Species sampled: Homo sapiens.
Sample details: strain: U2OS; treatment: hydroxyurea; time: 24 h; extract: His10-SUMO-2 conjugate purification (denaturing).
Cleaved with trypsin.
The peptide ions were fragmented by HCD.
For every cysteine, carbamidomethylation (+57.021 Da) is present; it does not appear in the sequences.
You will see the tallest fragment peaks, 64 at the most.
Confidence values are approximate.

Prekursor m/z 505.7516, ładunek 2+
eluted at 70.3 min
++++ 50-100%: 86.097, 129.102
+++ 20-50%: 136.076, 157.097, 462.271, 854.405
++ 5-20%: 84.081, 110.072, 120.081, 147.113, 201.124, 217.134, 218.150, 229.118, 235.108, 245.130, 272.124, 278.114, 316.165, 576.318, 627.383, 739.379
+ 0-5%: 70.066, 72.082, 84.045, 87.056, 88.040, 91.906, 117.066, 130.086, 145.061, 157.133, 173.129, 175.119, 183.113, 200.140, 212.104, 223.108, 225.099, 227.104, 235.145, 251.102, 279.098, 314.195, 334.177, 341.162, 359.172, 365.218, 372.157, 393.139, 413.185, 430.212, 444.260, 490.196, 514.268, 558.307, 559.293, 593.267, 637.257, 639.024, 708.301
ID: [+43.0058]-IDYNPFAK (99%)
Elemental formula: C47H67N11O14
Theoretical neutral mass: 1009.4869 Da
Error: +1.7 ppm
Organism: Homo sapiens
Neutral mass: 1009.489 Da
Order not fixed by the main ion series: none
Fragment assignments:
147.11  y1
218.15  y2
365.22  y3
462.27  y4
576.32  y5
739.38  y6
854.41  y7
157.10  b1
272.12  b2
130.09  y1-NH3
200.14  y2-H2O
201.12  y2-NH3
444.26  y4-H2O
559.29  y5-NH3
129.10  a1
212.10  int(NP)
217.13  int(PF-CO)
245.13  int(PF)
251.10  int(DY-CO)
278.11  int(YN)
279.10  int(DY)
316.17  int(PFA)
359.17  int(NPF)
393.14  int(DYN)
430.21  int(NPFA)
490.20  int(DYNP)
70.07  P immonium
84.08  K-NH3 immonium
86.10  L/I immonium
87.06  N immonium
88.04  D immonium
120.08  F immonium
136.08  Y immonium